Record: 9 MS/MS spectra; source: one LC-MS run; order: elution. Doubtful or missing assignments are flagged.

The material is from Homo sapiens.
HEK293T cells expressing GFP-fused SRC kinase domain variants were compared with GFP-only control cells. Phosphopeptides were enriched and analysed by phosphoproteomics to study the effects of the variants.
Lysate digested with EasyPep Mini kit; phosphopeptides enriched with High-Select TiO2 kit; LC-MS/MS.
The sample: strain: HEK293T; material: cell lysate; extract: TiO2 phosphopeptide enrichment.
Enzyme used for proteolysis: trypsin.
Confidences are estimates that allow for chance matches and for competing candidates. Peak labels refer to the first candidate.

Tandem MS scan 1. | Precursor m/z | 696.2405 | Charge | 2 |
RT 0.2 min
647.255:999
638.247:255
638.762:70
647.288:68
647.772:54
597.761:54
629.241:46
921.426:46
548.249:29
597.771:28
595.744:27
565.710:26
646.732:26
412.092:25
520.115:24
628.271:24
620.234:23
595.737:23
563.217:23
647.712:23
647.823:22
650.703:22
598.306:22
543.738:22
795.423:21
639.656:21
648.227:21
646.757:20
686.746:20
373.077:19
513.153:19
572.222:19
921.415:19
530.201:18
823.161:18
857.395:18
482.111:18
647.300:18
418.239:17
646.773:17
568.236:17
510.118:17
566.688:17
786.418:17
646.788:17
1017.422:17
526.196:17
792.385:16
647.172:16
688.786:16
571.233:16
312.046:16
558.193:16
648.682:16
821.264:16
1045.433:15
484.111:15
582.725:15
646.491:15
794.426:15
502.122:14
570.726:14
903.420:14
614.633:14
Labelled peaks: no assignments
Candidates, best first: no reliable match

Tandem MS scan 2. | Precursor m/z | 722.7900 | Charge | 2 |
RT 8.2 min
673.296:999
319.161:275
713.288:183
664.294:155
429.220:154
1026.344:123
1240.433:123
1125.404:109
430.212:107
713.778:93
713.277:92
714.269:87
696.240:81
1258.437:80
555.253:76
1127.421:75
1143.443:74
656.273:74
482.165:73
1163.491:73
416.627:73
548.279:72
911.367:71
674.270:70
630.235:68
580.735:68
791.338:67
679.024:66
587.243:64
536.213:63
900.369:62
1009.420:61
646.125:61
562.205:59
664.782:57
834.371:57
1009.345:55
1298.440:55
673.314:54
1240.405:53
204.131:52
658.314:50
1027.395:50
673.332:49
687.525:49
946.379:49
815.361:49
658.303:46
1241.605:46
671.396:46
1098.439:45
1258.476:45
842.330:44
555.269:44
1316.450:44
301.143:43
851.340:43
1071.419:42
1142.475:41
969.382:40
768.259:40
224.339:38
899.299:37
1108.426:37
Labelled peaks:
430.21	y7-H3PO4 2+
656.27	b4-H2O
673.33	y6-H3PO4
674.27	b4
713.29	b5-H2O
713.78	parent-H2O 2+
714.27	y5
1143.44	y8
1298.44	b9
Candidates, best first:
#1 DWWWGRS[Phospho]EDK - uncertain, 60%
#2 KGAGDGS[Phospho]DEEVDGK isolated at M+1 - outside chance, 15%
More than one sequence is compatible with the scan.

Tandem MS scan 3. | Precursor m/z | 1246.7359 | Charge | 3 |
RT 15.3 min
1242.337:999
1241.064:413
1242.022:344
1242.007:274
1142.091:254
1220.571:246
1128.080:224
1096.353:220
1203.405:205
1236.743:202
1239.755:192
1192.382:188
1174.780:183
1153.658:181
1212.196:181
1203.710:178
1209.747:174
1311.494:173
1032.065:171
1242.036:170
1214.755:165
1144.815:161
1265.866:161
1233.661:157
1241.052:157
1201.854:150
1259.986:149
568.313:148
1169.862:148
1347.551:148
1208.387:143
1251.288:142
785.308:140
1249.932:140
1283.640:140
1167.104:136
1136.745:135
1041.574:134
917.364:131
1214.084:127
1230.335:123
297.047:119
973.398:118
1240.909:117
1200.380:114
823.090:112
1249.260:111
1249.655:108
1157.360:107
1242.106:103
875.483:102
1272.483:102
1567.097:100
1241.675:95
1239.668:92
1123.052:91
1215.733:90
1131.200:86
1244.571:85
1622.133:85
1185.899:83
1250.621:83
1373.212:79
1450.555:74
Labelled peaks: no assignments
Candidates, best first: none found

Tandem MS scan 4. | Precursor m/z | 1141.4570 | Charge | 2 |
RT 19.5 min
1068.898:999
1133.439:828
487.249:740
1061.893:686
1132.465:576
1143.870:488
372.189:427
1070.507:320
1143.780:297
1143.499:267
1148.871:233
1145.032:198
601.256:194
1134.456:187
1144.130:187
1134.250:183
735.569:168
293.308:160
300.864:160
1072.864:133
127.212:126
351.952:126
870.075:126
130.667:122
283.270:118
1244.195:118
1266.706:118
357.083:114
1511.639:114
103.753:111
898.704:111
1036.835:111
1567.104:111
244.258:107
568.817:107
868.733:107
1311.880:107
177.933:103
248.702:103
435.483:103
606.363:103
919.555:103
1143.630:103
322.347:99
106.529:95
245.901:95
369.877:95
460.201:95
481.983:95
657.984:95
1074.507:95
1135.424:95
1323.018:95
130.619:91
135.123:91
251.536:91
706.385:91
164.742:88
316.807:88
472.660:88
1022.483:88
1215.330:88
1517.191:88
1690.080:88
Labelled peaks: no assignments
Candidates, best first: unidentified

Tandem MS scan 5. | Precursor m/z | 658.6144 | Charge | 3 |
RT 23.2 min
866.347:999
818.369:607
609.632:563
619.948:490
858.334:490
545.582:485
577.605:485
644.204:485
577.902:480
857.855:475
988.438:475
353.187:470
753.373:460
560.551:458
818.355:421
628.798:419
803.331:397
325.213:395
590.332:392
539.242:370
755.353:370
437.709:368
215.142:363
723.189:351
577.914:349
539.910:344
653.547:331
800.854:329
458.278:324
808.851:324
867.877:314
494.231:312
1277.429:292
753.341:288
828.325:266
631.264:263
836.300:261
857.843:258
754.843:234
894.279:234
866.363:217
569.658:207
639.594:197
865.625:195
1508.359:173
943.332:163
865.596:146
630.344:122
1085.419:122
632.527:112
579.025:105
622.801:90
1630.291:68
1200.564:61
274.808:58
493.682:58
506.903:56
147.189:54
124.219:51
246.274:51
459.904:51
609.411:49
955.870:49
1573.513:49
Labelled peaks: no assignments
Candidates, best first: unknown

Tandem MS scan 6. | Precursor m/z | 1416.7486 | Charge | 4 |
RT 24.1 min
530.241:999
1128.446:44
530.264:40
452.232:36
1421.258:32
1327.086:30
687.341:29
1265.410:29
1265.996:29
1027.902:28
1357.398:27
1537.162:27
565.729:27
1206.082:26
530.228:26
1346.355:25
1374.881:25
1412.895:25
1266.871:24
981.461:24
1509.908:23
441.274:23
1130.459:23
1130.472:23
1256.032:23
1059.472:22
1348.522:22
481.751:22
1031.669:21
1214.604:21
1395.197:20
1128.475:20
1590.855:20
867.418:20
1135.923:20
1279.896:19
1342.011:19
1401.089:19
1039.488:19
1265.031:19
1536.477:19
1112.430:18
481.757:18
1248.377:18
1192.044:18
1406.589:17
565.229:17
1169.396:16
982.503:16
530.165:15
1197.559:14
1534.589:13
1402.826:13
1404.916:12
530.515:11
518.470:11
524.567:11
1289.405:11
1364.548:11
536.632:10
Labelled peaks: no assignments
Candidates, best first: no reliable match

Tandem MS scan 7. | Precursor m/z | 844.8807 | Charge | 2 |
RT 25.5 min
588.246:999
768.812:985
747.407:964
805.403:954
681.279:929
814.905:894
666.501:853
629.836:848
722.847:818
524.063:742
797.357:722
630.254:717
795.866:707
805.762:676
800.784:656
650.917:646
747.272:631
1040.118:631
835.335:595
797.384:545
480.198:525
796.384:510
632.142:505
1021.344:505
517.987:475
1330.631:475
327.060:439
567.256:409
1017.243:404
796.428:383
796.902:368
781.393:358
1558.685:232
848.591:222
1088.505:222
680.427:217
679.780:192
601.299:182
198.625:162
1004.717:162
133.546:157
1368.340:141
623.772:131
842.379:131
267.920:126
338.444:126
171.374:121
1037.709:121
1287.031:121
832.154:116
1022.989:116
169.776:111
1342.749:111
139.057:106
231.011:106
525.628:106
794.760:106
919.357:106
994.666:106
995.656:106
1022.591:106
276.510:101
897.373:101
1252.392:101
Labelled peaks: no assignments
Candidates, best first: unidentified

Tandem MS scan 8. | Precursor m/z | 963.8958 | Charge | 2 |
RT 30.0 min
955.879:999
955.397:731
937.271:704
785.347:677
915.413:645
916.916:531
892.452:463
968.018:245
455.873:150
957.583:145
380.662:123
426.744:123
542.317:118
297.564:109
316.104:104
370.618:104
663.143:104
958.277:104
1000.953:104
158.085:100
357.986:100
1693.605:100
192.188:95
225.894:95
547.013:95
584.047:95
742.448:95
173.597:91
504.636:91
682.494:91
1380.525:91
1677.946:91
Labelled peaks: no assignments
Candidates, best first: no reliable match

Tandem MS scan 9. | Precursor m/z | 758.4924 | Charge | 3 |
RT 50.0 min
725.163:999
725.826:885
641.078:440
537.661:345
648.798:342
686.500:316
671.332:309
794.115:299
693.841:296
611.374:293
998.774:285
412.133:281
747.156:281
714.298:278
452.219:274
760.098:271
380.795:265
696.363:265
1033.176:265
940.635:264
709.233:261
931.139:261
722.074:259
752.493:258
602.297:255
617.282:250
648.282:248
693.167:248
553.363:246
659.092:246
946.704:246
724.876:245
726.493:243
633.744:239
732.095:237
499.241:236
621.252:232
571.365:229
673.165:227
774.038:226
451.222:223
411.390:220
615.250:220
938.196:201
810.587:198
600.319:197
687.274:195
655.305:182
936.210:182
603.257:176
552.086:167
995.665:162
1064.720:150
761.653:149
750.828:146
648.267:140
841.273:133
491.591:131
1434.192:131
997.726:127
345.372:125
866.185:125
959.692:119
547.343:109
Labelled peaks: no assignments
Candidates, best first: none found